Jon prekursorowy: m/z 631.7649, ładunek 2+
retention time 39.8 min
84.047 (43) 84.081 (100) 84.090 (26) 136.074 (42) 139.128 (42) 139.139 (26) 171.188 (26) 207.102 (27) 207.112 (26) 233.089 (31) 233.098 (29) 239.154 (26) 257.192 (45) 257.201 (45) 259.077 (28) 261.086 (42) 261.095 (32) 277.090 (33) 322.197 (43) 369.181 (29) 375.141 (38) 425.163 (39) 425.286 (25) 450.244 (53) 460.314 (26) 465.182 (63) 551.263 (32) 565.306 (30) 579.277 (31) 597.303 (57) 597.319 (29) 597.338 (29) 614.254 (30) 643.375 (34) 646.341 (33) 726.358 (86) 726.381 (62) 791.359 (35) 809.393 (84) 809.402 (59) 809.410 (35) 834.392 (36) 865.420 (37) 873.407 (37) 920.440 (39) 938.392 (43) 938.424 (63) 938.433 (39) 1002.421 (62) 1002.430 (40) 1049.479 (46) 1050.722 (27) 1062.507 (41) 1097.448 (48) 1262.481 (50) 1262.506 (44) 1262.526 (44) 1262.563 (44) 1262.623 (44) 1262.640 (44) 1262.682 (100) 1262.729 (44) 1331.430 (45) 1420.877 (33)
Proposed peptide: MEEM[Oxidation]EFQRF (probable)
Mods: oxidation on M4; Elemental formula: C54H79N13O18S2; Mass error: +3.6 ppm; Intensity explained: 20%; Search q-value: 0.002; Observed mass: 1261.515 Da
Matched peaks: y3 +QRF = 450.24, y4 +F = 597.32, y5 +E = 726.36, y6 +M[Oxidation] = 873.41, y7 +E = 1002.43, b2 +ME = 261.09, b8 = 1097.45, y6-CH4SO = 809.39, y7-CH4SO = 938.43, a2 = 233.10, precursor = 1262.53

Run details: Taxon: Homo sapiens. Experimental condition: strain: LCL 721.220; material: B-lymphoblast cell line; genotype: HLA-B*44:02 with tapasin; extract: MHC class I immunoaffinity purified peptides, acid eluted; fraction: 1. Undigested sample; no protease applied. The data come from TripleTOF 5600.